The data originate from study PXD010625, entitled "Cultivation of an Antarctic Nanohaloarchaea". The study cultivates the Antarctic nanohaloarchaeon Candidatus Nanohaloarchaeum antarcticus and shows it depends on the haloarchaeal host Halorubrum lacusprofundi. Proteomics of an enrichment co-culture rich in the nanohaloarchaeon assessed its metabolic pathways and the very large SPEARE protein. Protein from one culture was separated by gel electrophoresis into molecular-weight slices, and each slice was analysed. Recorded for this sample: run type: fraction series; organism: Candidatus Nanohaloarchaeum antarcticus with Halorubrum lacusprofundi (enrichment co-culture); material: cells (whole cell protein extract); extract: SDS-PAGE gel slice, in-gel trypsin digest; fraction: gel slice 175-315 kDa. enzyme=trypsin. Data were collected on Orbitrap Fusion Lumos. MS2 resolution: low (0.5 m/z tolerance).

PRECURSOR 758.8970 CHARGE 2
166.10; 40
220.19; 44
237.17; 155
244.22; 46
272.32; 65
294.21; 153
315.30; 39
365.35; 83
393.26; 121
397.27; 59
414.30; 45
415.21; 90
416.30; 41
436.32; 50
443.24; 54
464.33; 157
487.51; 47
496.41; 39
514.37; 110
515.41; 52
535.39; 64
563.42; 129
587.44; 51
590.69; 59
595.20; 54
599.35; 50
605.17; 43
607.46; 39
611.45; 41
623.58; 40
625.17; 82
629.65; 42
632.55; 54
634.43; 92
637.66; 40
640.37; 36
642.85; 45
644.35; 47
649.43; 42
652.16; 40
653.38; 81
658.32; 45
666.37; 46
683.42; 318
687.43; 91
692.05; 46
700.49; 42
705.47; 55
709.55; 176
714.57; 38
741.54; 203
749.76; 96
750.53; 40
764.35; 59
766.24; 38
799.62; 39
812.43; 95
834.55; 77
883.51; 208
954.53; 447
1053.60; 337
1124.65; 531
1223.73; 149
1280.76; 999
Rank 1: VHGVAVAAEPGQEPR
Estimated probability: 0.99
Formula: C65H105N21O21 | Share of listed intensity explained: 69% | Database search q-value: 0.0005 | Neutral mass: 1515.779 Da | Residues whose order the peaks leave open: P10-E13, P14-R15
Marked peaks: 272.32 y2, 683.42 y6, 812.43 y7, 883.51 y8, 954.53 y9, 1053.60 y10, 1124.65 y11, 1223.73 y12, 1280.76 y13, 709.55 y14++, 237.17 b2, 294.21 b3, 393.26 b4, 464.33 b5, 563.42 b6, 634.43 b7, 705.47 b8, 834.55 b9, 666.37 y6-NH3, 220.19 b2-NH3, 687.43 b8-H2O, 365.35 a4, 436.32 a5, 535.39 a6, 749.76 p-H2O++